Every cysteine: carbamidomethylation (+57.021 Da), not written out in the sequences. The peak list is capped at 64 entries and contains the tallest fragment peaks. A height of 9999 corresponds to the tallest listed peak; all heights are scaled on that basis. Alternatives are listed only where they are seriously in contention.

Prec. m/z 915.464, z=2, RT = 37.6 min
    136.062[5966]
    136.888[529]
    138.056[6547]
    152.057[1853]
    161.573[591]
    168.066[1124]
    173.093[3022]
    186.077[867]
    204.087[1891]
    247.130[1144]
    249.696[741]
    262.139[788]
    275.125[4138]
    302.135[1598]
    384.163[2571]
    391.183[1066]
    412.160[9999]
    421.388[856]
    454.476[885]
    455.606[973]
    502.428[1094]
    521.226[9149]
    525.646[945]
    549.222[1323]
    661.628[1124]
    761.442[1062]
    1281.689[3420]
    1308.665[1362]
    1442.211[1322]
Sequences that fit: {"[-17.0265]-QYHHPLAIHLDHHTK": 0.60, "none of these": 0.40}
Measured neutral mass: 1828.913 Da
Peak identities:
* 384.16 = a3
* 412.16 = b3
* 521.23 = a4
* 549.22 = b4
* 1281.69 = y11
* 1308.67 = b11

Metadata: Recorded for this sample: organism: Bacillus sp. Proteolytic enzyme: trypsin.